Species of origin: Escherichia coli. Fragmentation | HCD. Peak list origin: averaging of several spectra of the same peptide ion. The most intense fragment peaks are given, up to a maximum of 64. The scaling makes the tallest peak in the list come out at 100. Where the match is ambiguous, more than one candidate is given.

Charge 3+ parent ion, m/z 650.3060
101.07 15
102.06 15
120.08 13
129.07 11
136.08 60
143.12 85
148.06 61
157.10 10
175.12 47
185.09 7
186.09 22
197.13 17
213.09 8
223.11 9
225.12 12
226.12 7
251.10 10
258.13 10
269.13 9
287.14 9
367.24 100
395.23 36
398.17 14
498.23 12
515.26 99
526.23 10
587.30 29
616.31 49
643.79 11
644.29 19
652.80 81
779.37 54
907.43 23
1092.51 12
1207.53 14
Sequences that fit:
1. Q[-17.0265]IGIYSPN[+0.9840]GQQYTPQDR | 0.99
Theoretical neutral mass: 1947.8963 Da
Bond coverage: 10 of 16
Protein match: Pyruvate dehydrogenase E1 component (aceE, P0AFG8)
Residues: 535-551
Residues whose order the peaks leave open: Q1-I2, G3-I4, Y5-S6, G9-Q10, P14-D16
Identified fragments: 367.24: a4, 515.26: y4, 652.80: y11++, 136.08: Imm-Y, 779.37: y6, 616.31: y5, 175.12: y1, 395.23: b4, 907.43: y7, 186.09: int GQ, 197.13: a2, 101.07: Imm-Q, 398.17: int PN[+0.9840]GQ, 1207.53: y10, 1092.51: y9, 498.23: y4-NH3, 225.12: b2, 643.79: y11-H2O++, 258.13: y4++, 526.23: int PN[+0.9840]GQQ, 157.10: int SP-CO, 251.10: int YS, 223.11: int YS-CO, 213.09: int PN[+0.9840], 226.12: int PQ, 185.09: int SP